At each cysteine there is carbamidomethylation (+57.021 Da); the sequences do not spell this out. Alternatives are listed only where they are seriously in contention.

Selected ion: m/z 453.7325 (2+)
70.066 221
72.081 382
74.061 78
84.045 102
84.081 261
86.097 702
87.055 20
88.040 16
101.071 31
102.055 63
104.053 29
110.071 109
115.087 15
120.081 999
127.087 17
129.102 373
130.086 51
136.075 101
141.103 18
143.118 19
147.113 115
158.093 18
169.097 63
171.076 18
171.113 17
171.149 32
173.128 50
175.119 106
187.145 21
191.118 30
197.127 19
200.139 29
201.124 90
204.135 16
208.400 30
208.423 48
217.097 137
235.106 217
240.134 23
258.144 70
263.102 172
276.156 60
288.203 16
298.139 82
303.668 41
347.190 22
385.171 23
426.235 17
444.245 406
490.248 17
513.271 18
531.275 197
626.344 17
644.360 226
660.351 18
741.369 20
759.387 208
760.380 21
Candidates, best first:
1. FDLSPAEK [99%]
PTMs: none; Theoretical neutral mass: 905.4494 Da; Bond coverage: 7 of 7; Precursor neutral mass: 905.450 Da; Stretches of unproven order: none
Explained peaks: 120.081 is Imm-F, 86.097 is Imm-L/I, 444.245 is y4, 129.102 is y1-H2O, 84.081 is Imm-K-NH3, 644.360 is y6, 70.066 is Imm-P, 235.106 is a2, 759.387 is y7, 531.275 is y5, 263.102 is b2, 147.113 is y1, 84.045 is Imm-E-H2O, 201.124 is internal-LS, 298.139 is internal-PAE, 258.144 is y2-H2O, 102.055 is Imm-E, 169.097 is internal-PA, 276.156 is y2, 130.086 is y1-NH3, 173.128 is internal-LS-CO, 385.171 is internal-SPAE, 347.190 is y3, 741.369 is y7-H2O, 141.103 is internal-PA-CO, 513.271 is y5-H2O, 426.235 is y4-H2O, 626.344 is y6-H2O, 88.040 is Imm-D

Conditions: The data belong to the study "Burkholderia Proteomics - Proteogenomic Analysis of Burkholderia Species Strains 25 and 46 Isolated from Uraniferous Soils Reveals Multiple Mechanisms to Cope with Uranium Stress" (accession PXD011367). Species of origin: Burkholderia sp. H5.7(2011). Proteins were proteolysed with trypsin. Spectra from Q Exactive.